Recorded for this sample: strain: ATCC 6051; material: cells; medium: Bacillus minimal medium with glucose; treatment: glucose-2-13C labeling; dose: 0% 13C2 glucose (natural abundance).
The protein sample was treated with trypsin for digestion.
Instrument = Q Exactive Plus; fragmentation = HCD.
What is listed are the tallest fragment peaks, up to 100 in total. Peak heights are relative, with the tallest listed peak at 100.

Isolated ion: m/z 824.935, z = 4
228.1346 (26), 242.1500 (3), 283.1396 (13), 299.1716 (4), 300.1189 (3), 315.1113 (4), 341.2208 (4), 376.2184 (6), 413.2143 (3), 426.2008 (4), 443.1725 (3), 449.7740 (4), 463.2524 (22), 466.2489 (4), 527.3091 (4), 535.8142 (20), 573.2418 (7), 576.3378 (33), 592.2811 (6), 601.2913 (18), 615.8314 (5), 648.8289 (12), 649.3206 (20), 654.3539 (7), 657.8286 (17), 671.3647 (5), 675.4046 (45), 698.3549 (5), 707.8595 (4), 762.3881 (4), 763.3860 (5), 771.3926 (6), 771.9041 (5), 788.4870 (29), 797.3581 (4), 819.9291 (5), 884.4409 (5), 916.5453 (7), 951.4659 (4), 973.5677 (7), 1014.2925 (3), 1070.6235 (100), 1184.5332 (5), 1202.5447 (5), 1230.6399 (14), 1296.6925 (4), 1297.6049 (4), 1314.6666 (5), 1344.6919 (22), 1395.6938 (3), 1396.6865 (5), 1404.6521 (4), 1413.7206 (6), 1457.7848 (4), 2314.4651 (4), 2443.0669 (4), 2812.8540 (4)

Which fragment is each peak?
1070.6235 -> y11; 675.4046 -> y7; 576.3378 -> y6; 788.4870 -> y8; 228.1346 -> b2; 463.2524 -> y5; 1344.6919 -> y13; 535.8142 -> y11++; 649.3206 -> b12-NH3++; 601.2913 -> b11++; 657.8286 -> b12++; 1230.6399 -> y12; 283.1396 -> int PGQ; 648.8289 -> b12-H2O++; 654.3539 -> b6-NH3; 916.5453 -> y9; 973.5677 -> y10; 376.2184 -> y4; 1413.7206 -> b13; 592.2811 -> b11-H2O++; 771.3926 -> b14++; 1184.5332 -> b11-NH3; 1314.6666 -> b12; 615.8314 -> y12++; 698.3549 -> b13-H2O++; 671.3647 -> b6; 1396.6865 -> b13-NH3; 884.4409 -> b8-NH3; 341.2208 -> int LVQ; 299.1716 -> int LAN; 426.2008 -> b4-H2O; 762.3881 -> b14-H2O++; 449.7740 -> y9-H2O++; 1457.7848 -> y14; 315.1113 -> int C[+57.0215]PG; 527.3091 -> y11-NH3++; 443.1725 -> int C[+57.0215]PGQ; 1395.6938 -> b13-H2O; 413.2143 -> int ANLN; 242.1500 -> int QL

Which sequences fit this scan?
QVTDKVTEEGNLVQLANLNC[+57.0215]PGQIVISGTAK
Chance of being right: 99%

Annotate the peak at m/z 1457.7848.
m/z 1457.7848: y14, the last 14 residues (LNCPGQIVISGTAK), charge 1+.

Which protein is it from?
Malonyl CoA-acyl carrier protein transacylase (fabD, P71019, Bacillus subtilis), residues 144 to 174.